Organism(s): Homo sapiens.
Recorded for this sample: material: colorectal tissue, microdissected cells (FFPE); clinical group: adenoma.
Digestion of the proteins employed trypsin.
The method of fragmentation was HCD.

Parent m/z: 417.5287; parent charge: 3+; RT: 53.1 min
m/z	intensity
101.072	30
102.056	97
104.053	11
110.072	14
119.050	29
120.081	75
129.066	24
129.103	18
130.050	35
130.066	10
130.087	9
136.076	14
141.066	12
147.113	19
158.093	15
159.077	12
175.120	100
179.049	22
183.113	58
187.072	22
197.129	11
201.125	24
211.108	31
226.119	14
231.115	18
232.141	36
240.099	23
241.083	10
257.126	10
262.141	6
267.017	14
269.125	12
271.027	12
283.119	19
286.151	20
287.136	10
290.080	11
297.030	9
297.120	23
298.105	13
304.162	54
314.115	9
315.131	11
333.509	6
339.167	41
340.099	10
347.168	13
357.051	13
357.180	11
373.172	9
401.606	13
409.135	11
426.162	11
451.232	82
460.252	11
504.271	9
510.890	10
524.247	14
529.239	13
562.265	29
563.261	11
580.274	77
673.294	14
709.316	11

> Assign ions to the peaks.
Imm-Q = 101.072 | a1 = 102.056 | Imm-F = 120.081 | y1-NH3 = 158.093 | internal-GE-CO = 159.077 | y1 = 175.120 | internal-GE = 187.072 | a2 = 201.125 | b2-H2O = 211.108 | y3^2 = 226.119 | internal-QQ = 257.126 | y2-H2O = 286.151 | y2-NH3 = 287.136 | internal-QGE-H2O = 297.120 | y2 = 304.162 | internal-QGE = 315.131 | b3-H2O = 339.167 | b3 = 357.180 | y3 = 451.232 | b5-H2O = 524.247 | y4-H2O = 562.265 | y4 = 580.274 | y5 = 709.316

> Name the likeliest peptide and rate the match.
EVQQGEEFER
ID confidence: 99%